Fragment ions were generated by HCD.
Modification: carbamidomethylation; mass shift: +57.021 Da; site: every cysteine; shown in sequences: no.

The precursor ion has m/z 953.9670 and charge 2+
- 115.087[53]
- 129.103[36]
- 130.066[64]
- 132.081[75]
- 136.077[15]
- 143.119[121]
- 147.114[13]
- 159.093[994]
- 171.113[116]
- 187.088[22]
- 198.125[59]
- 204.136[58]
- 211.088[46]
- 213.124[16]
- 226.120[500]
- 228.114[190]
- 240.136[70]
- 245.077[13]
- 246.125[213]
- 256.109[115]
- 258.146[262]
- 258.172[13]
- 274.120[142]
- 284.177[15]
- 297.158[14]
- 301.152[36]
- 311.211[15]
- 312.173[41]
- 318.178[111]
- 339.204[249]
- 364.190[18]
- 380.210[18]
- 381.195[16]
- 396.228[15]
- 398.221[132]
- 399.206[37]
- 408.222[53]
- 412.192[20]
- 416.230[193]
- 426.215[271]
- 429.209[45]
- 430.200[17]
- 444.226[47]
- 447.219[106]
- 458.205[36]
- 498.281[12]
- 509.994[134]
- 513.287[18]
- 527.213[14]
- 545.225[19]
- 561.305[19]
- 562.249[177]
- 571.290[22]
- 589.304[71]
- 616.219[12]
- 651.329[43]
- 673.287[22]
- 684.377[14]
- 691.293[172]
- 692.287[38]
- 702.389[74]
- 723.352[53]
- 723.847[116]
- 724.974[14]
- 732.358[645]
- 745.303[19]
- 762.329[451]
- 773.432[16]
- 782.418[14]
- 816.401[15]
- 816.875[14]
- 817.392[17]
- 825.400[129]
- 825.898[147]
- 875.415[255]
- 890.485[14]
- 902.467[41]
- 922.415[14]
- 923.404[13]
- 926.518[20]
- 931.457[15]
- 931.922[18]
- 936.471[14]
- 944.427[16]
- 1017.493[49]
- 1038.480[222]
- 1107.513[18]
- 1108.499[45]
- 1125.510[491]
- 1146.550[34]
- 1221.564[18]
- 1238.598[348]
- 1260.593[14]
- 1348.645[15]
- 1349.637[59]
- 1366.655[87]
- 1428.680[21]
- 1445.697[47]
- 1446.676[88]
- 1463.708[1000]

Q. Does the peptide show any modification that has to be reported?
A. No.

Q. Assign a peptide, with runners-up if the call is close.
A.
1. GLSWPQLSYIAEDENGK, probability 0.99

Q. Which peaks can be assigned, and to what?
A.
* 129.103 = y1-H2O
* 136.077 = immonium Y
* 143.119 = a2
* 147.114 = y1
* 159.093 = immonium W
* 171.113 = b2
* 198.125 = int PQ-CO
* 204.136 = y2
* 226.120 = int PQ
* 240.136 = b3-H2O
* 245.077 = int ED
* 246.125 = int SW-CO
* 256.109 = int SW-H2O
* 258.146 = b3
* 274.120 = int SW
* 301.152 = y3-NH3
* 318.178 = y3
* 339.204 = int PQL
* 364.190 = int LSY
* 416.230 = a4
* 426.215 = b4-H2O
* 429.209 = y4-H2O
* 430.200 = y4-NH3
* 444.226 = b4
* 447.219 = y4
* 545.225 = y5-NH3
* 562.249 = y5
* 589.304 = int PQLSY
* 651.329 = b6-H2O
* 673.287 = y6-H2O
* 691.293 = y6
* 702.389 = int PQLSYI
* 723.352 = y13-H2O 2+
* 723.847 = y13-NH3 2+
* 732.358 = y13 2+
* 745.303 = y7-NH3
* 762.329 = y7
* 782.418 = b7
* 825.400 = y14 2+
* 825.898 = y14 2+ iso1
* 875.415 = y8
* 1038.480 = y9
* 1125.510 = y10
* 1221.564 = y11-NH3
* 1238.598 = y11
* 1348.645 = y12-H2O
* 1349.637 = y12-NH3
* 1366.655 = y12
* 1445.697 = y13-H2O
* 1446.676 = y13-NH3
* 1463.708 = y13